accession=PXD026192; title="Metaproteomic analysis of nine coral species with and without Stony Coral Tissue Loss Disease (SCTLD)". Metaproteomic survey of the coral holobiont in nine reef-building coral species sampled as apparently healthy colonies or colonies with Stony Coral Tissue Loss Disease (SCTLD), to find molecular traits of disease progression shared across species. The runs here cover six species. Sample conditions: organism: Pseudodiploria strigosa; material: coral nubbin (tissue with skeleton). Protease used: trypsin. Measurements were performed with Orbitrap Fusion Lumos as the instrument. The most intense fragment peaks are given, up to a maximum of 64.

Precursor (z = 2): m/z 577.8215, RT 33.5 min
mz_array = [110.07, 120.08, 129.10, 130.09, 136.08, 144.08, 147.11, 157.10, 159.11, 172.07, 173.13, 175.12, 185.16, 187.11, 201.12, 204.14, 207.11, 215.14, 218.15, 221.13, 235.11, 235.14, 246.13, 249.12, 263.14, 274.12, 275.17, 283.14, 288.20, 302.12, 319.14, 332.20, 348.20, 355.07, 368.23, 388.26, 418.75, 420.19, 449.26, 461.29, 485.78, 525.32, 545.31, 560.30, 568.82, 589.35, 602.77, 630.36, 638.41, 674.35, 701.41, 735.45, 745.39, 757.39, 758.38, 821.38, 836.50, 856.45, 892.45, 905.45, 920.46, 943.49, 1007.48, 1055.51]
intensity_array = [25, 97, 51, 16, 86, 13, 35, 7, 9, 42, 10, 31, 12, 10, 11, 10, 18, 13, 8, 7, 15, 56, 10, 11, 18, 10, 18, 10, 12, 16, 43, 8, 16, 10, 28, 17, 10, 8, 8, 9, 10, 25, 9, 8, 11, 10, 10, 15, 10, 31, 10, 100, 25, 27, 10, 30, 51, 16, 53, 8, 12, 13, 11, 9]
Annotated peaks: 147.11: y1 +K, 218.15: y2 +A, 275.17: y3 +G, 388.26: y4 +I, 525.32: y5 +H, 735.45: y7 +PL, 368.23: y7^2, 836.50: y8 +T, 418.75: y8^2, 172.07: b2 +NG, 319.14: b3 +F, 420.19: b4 +T, 129.10: y1-H2O, 130.09: y1-NH3, 201.12: y2-NH3, 302.12: b3-NH3, 920.46: b9-NH3, 144.08: a2, 568.82: p-H2O^2, 221.13: int FT-CO, 249.12: int FT, 348.20: int PLH, 449.26: int TPLH, 461.29: int PLHI, 589.35: int PLHIGA, 110.07: immonium H, 120.08: immonium F
Top hit: NGFTPLHIGAK, secure, 99%
Calculated monoisotopic mass: 1153.6244 Da
Bonds covered: 8 of 10
Observed mass: 1153.628 Da